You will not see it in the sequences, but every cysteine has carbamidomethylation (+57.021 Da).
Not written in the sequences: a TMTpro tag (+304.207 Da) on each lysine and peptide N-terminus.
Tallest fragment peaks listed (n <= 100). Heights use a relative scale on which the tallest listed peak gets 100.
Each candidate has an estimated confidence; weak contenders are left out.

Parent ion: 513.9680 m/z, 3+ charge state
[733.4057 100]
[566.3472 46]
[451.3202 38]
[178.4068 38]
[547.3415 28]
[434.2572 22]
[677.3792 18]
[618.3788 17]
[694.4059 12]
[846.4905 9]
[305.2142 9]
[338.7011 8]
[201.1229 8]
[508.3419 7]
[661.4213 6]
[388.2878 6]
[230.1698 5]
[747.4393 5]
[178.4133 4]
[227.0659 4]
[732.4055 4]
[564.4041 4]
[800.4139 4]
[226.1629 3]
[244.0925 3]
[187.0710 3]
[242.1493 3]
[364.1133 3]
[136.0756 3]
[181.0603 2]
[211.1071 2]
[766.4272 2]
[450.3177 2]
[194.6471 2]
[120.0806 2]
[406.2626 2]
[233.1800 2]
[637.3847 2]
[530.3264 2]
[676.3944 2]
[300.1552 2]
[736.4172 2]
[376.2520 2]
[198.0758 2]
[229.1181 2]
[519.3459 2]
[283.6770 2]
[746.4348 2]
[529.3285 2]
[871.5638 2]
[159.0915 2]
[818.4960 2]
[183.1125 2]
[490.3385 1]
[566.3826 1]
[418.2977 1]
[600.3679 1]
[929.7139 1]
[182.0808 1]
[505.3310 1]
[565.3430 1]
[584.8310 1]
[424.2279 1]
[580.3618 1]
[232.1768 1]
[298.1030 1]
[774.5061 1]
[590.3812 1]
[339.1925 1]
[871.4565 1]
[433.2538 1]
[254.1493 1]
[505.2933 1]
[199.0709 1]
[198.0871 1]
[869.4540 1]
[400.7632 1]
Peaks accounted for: 187.0710 int(AD) | 201.1229 int(DL-28) | 226.1629 y1(2+) | 229.1181 int(DL) | 242.1493 int(LQ) | 244.0925 int(QD) | 283.6770 y2(2+) | 300.1552 int(LAD) | 305.2142 tag ion | 338.7011 y3-18(2+) | 339.1925 y3-17(2+) | 406.2626 a1 | 434.2572 b1 | 451.3202 y1 | 519.3459 a2 | 529.3285 b2-18 | 547.3415 b2 | 566.3472 y2 | 590.3812 a3 | 600.3679 b3-18 | 618.3788 b3 | 676.3944 y3-18 | 677.3792 y3-17 | 694.4059 y3 | 733.4057 b4 | 818.4960 a5 | 846.4905 b5
Best hit: ELADLQDK, probability 0.99
Mods: only the fixed ones; Chemical formula: C55[13C]14H116N12[15N]4O22; Calculated mass: 1538.8801 Da; Precursor error: +1.3 ppm; Cleavages seen: 7 of 7; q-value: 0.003; Source protein: T-complex protein 1 subunit alpha (TCP1, P17987); Position in protein: 77-84; Species: Homo sapiens; Observed mass: 1538.882 Da; Order taken from the database: none

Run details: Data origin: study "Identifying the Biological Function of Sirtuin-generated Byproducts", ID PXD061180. In terms of species, the sample is from Homo sapiens. Cleaved with trypsin. Instrument and fragmentation method: Orbitrap Fusion Lumos, HCD.